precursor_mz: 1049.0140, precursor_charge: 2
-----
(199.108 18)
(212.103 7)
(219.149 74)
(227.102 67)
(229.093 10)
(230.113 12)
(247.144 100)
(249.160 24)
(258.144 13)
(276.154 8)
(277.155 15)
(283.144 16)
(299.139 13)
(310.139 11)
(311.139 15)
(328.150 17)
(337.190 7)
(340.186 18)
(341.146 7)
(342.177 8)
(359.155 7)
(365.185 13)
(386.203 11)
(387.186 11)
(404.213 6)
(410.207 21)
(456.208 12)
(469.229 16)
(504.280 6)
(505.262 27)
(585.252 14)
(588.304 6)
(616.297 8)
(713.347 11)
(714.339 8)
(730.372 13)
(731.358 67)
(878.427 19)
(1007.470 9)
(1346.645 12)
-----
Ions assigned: 276.15 y2 +EK, 404.21 y3 +Q, 505.26 y4 +T, 731.36 y6 +PE, 878.43 y7 +F, 1007.47 y8 +E, 1346.65 y11 +PEI, 247.14 b2 +VF, 410.21 b3 +Y, 258.14 y2-H2O, 386.20 y3-H2O, 387.19 y3-NH3, 616.30 y5-H2O, 713.35 y6-H2O, 219.15 a2, 199.11 int PE-CO, 212.10 int NP, 227.10 int PE, 229.09 int GGN, 230.11 int TQ, 249.16 int YL-CO, 277.16 int YL, 283.14 int FY-CO, 310.14 int PET-H2O, 311.14 int FY, 328.15 int PET, 340.19 int PEI, 341.15 int NPE, 342.18 int LGGN, 359.16 int ETQ, 456.21 int PETQ, 469.23 int PEIE, 585.25 int PETQE
Assignment: VFYLGGNPEIEFPETQEK (confident, 99%)
Formula: C97H141N21O31
Matched intensity: 91%
Measured neutral mass: 2096.013 Da
Order not shown by the fragments: V1-F2, L4-N7, P8-I10, P13-E14, E17-K18

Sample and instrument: The proteins were cleaved with trypsin. Fragmentation method: HCD.